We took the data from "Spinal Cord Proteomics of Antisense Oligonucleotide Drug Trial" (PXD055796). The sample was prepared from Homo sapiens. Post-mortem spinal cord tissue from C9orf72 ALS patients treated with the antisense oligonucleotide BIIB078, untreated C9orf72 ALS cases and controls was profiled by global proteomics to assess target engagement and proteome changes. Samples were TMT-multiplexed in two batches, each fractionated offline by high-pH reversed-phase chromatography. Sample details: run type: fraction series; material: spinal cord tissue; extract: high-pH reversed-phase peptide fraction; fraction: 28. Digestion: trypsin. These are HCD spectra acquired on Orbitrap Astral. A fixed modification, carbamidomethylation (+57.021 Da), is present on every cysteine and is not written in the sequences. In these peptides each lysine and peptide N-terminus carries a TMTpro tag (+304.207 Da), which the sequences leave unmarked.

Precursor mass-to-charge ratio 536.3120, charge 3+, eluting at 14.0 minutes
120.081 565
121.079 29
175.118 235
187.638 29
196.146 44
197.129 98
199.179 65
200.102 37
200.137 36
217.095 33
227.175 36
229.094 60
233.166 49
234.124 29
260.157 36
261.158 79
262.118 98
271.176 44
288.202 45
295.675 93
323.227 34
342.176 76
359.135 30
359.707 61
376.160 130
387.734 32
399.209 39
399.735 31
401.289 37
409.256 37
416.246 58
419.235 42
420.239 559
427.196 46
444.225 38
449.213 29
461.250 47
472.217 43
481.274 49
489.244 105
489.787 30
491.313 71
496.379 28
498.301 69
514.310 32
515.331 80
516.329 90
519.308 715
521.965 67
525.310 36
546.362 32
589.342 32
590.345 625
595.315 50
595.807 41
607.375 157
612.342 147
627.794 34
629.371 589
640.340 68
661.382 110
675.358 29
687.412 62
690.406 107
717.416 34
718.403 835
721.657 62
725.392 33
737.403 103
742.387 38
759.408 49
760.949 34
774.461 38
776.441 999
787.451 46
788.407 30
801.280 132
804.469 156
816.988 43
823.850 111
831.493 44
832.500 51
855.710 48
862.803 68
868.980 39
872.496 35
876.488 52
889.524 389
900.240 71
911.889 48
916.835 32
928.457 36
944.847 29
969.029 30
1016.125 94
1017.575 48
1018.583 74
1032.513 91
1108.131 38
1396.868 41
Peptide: DVAQIFNNILR (99%)
Modifications: only the fixed ones
Elemental formula: C66[13C]7H120N18[15N]2O20
Theoretical neutral mass: 1605.9163 Da
Precursor error: -1.3 ppm
Intensity explained: 66%
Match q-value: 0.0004
Protein: Calcium-binding protein 39 (CAB39, Q9Y376)
Position in protein: 97-107
Protein's organism: Homo sapiens
Labelled peaks: imm F = 120.08, y1 = 175.12, internal IL-28 = 199.18, internal AQ = 200.10, internal IL = 227.18, internal NN = 229.09, internal IF-28 = 233.17, internal FN-28 = 234.12, internal IF = 261.16, internal FN = 262.12, y2-17 = 271.18, y2 = 288.20, internal NNI = 342.18, internal FNN = 376.16, y3 = 401.29, b1 = 420.24, internal IFNN = 489.24, a2 = 491.31, y4-17 = 498.30, y4 = 515.33, b2 = 519.31, b3 = 590.35, y5-17 = 612.34, y5 = 629.37, a4 = 690.41, b4 = 718.40, y6-17 = 759.41, y6 = 776.44, b5 = 831.49, y7-17 = 872.50, y7 = 889.52, y8 = 1017.58